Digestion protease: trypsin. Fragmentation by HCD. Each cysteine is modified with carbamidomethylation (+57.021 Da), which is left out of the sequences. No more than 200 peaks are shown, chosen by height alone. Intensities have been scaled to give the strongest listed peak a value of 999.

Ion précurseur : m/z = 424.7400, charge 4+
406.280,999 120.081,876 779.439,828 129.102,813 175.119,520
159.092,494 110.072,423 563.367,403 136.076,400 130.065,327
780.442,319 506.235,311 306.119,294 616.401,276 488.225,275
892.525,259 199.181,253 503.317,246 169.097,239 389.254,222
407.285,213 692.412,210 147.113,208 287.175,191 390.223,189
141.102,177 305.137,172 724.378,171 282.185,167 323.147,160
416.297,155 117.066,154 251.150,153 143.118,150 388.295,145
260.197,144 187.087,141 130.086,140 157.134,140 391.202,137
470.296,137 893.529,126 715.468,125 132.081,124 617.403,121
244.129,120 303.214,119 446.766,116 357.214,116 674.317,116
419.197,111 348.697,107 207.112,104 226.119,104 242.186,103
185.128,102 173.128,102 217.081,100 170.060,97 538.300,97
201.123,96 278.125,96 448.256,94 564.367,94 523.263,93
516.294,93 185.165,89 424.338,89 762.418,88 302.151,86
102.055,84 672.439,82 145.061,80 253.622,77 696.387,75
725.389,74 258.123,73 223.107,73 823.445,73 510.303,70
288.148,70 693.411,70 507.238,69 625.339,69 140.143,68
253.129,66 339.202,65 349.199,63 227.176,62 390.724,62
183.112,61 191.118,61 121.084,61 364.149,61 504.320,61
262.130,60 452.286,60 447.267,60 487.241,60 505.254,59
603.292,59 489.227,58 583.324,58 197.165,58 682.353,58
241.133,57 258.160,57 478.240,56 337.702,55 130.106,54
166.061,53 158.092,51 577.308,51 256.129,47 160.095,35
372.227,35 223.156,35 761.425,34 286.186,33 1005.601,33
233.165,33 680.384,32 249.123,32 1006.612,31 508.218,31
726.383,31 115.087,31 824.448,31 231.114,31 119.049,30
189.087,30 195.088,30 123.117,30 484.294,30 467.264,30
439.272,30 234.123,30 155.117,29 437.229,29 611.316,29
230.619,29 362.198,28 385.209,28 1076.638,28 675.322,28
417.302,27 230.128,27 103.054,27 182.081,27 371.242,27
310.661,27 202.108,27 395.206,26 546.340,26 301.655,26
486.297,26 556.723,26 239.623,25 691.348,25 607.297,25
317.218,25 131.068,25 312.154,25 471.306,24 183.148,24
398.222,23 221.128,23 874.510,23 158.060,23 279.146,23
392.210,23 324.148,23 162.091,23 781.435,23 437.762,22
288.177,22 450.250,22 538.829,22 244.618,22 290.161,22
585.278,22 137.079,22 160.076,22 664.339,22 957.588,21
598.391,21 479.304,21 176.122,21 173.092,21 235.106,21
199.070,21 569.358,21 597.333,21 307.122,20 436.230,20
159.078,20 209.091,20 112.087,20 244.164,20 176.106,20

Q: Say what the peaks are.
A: y1+ = 175.119 | y2+ = 303.214 | y3+ = 416.297 | y4+ = 563.367 | y4++ = 282.185 | y5+ = 692.412 | y6+ = 779.439 | y6++ = 390.223 | y7+ = 892.525 | y7++ = 446.766 | y8+ = 1005.601 | y9+ = 1076.638 | y9++ = 538.829 | b3+ = 323.147 | b4+ = 436.230 | b5+ = 523.263 | b5++ = 262.130 | b6++ = 310.661 | b7+ = 691.348 | b14++ = 761.425 | y2-NH3+ = 286.186 | y4-NH3+ = 546.340 | y5-H2O++ = 337.702 | y6-NH3+ = 762.418 | y7-H2O+ = 874.510 | y7-H2O++ = 437.762 | b3-H2O+ = 305.137 | b3-NH3+ = 306.119 | b4-NH3+ = 419.197 | b5-H2O+ = 505.254 | b5-NH3+ = 506.235 | b5-H2O++ = 253.129 | b5-NH3++ = 253.622 | b6-NH3+ = 603.292 | b6-H2O++ = 301.655 | b6-NH3++ = 302.151 | b7-NH3+ = 674.317 | a2+ = 158.092 | internal SPA = 256.129 | internal SEF = 364.149 | internal FLK = 389.254 | internal GHIS = 395.206 | imm E = 102.055 | imm H = 110.072 | imm R-NH3 = 112.087 | imm F = 120.081 | imm F 13C = 121.084 | y1+ 13C = 176.122 | b3-NH3+ 13C = 307.122 | b3+ 13C = 324.148 | y6++ 13C = 390.724 | y3+ 13C = 417.302 | y7++ 13C = 447.267 | b5-NH3+ 13C = 507.238 | y4+ 13C = 564.367 | b7-NH3+ 13C = 675.322 | y5+ 13C = 693.411 | y6+ 13C = 780.442 | y7+ 13C = 893.529 | y8+ 13C = 1006.612

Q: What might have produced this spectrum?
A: QGHISPALLSEFLKR (90%)

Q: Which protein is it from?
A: Cytochrome b5 reductase 4 (CYB5R4, Q7L1T6), residues 467 to 481.

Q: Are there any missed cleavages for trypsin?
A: The enzyme failed to cut after K14, giving a count of 1.

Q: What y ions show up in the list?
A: y1, y2, y3, y4, y5, y6, y7, y8 and y9.